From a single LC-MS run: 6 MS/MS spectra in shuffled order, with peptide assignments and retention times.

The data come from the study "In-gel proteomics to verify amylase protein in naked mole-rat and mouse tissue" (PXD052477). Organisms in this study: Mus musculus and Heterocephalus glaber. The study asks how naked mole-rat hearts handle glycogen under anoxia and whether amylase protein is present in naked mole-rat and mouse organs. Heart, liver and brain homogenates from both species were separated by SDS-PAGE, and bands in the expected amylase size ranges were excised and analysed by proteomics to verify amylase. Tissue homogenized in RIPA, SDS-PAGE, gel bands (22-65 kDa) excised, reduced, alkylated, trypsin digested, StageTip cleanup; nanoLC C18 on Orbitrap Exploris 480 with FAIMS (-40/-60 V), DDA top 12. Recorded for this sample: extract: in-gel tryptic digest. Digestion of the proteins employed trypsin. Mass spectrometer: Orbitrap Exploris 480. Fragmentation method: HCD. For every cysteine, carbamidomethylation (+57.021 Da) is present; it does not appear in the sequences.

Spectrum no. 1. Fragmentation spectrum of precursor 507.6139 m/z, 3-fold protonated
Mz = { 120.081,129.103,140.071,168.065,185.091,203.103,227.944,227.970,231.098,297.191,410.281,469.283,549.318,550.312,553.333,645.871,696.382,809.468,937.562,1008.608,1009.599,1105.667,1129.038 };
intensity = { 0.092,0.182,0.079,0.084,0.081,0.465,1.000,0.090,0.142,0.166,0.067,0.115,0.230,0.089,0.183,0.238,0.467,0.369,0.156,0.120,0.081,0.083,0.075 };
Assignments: y(5) = 549.318; y(6) = 696.382; y(7) = 809.468; y(8) = 937.562; y(8) 2+ = 469.283; y(9) = 1008.608; y(10) = 1105.667; y(10) 2+ = 553.333; y(13) 2+ = 645.871; b(2) = 231.098; a(2) = 203.103; PAK internal = 297.191; immonium F = 120.081
Peptide candidates:
1. TEGGAPAKLFGFVAR | very strong
Eluted at 43.8 min

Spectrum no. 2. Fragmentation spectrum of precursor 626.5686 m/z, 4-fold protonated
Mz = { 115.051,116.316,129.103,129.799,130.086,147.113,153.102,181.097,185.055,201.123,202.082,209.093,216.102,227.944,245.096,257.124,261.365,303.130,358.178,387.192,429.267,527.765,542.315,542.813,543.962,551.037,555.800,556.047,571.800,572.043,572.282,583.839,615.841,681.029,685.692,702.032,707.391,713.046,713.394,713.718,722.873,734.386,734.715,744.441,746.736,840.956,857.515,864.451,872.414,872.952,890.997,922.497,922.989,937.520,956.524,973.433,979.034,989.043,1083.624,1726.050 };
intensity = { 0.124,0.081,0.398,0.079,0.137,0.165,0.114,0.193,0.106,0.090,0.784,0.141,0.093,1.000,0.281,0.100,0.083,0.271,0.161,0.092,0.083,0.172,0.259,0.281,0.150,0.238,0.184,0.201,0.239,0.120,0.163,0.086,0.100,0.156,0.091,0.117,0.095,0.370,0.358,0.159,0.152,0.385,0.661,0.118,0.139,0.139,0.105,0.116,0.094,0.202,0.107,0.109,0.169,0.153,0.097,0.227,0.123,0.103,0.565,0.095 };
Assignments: y(1) = 147.113; y(6) = 744.441; y(7) = 857.515; y(7) 2+ = 429.267; y(9) = 1083.624; y(9) 2+ = 542.315; y(10) 2+ = 615.841; y(12) 2+ = 722.873; y(14) 3+ = 543.962; y(15) 2+ = 872.952; y(16) 2+ = 922.497; y(17) 2+ = 979.034; y(18) 3+ = 702.032; y(19) 3+ = 734.386; y(19) 4+ = 551.037; b(2) = 202.082; b(3) = 303.130; y(1)-H2O = 129.103; y(1)-NH3 = 130.086; y(15)-CH4SO 2+ = 840.956; y(15)-NH3 2+ = 864.451; b(2)-NH3 = 185.055; PM[Oxidation]LVD internal = 572.282; y(9) 2+ isotope = 542.813; y(19) 3+ isotope = 734.715
Peptide candidates:
1. SNTPM[Oxidation]LVDGKDVM[Oxidation]PEINRVLDK | very strong
Eluted at 40.4 min

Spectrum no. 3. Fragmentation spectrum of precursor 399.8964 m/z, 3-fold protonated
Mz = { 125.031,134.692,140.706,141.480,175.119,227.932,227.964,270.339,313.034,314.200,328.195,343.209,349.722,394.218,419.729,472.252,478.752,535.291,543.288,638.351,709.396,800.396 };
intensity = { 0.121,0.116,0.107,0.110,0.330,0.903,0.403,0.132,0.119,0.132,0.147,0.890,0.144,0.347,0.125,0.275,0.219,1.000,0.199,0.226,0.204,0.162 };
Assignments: y(1) = 175.119; y(3) = 343.209; y(4) = 472.252; y(5) = 543.288; y(8) = 800.396; y(9) 2+ = 478.752; y(10) 2+ = 535.291; b(6) 2+ = 328.195; b(6)-NH3 = 638.351; b(7)-NH3 = 709.396; b(8)-NH3 2+ = 419.729; precursor-NH3 3+ = 394.218
Peptide candidates:
1. KIREGAAEPAR | very strong
Eluted at 9.0 min

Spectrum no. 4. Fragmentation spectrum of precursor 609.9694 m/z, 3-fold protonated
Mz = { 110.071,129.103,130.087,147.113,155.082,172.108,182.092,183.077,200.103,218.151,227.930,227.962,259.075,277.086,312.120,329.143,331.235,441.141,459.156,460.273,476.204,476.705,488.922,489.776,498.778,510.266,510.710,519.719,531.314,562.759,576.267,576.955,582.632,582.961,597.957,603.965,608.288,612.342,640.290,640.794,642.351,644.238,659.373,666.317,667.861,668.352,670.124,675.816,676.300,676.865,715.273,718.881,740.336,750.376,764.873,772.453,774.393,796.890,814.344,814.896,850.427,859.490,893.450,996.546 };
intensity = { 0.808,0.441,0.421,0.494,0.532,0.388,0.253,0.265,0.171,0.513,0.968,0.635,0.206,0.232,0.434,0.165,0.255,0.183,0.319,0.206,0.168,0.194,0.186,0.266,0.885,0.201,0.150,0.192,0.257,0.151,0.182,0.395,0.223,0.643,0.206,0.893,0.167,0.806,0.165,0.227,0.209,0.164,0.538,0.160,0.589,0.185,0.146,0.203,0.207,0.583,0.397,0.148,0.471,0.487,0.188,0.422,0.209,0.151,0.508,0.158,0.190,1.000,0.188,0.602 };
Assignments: y(1) = 147.113; y(2) = 218.151; y(3) = 331.235; y(4) = 460.273; y(5) = 531.314; y(6) = 659.373; y(7) = 772.453; y(8) = 859.490; y(9) = 996.546; y(9) 2+ = 498.778; y(12) 2+ = 612.342; y(13) 2+ = 676.865; y(14) 2+ = 750.376; y(15) 2+ = 814.896; y(16) 2+ = 850.427; b(2) = 200.103; b(3) = 329.143; y(1)-H2O = 129.103; y(1)-NH3 = 130.087; y(6)-NH3 = 642.351; y(9)-H2O 2+ = 489.776; y(13)-H2O 2+ = 667.861; y(13)-NH3 2+ = 668.352; b(2)-H2O = 182.092; b(2)-NH3 = 183.077; b(3)-NH3 = 312.120; b(4)-NH3 = 459.156; b(6)-H2O = 644.238; b(7)-H2O = 715.273; b(8)-H2O = 814.344; b(9)-H2O 2+ = 476.204; b(10)-H2O 2+ = 519.719; b(11)-H2O 2+ = 576.267; b(12)-H2O 2+ = 640.290; b(12)-NH3 2+ = 640.794; b(13)-H2O 2+ = 675.816; b(13)-NH3 2+ = 676.300; b(14)-H2O 2+ = 740.336; a(2) = 172.108; precursor-H2O 3+ = 603.965; EM[Oxidation]-H2O internal = 259.075; EM[Oxidation] internal = 277.086; immonium H = 110.071; b(9)-H2O 2+ isotope = 476.705
Peptide candidates:
1. QAEM[Oxidation]EGAVHSIQAELAK | very strong
Eluted at 34.9 min

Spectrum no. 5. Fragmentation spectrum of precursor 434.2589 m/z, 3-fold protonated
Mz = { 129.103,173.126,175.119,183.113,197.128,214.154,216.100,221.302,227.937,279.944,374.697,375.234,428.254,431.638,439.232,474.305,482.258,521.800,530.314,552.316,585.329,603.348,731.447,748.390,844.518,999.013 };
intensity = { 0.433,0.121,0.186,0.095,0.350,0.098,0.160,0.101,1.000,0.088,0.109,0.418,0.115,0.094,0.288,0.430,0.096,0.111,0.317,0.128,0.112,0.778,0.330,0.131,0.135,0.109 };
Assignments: y(1) = 175.119; y(3) = 375.234; y(4) = 474.305; y(5) = 603.348; y(6) = 731.447; y(7) = 844.518; y(9) 2+ = 530.314; y(5)-H2O = 585.329; y(9)-NH3 2+ = 521.800; b(4)-H2O = 439.232; b(5)-H2O = 552.316; a(2) = 214.154; precursor-H2O 3+ = 428.254; TN internal = 216.100
Peptide candidates:
1. QLTNLKEVSLR | very strong
Eluted at 34.3 min

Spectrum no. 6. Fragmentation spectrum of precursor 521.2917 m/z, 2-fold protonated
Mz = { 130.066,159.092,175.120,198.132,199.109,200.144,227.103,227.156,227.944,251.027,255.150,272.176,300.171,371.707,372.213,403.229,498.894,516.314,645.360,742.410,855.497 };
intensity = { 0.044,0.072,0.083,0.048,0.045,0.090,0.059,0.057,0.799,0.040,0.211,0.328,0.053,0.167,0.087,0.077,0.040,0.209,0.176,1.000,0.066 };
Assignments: y(1) = 175.120; y(3) = 403.229; y(4) = 516.314; y(5) = 645.360; y(6) = 742.410; y(6) 2+ = 371.707; y(7) = 855.497; b(2) = 300.171; a(2) = 272.176; PE-CO internal = 199.109; PE internal = 227.103; immonium W = 159.092
Peptide candidates:
1. WLPELVER | very strong
Eluted at 43.9 min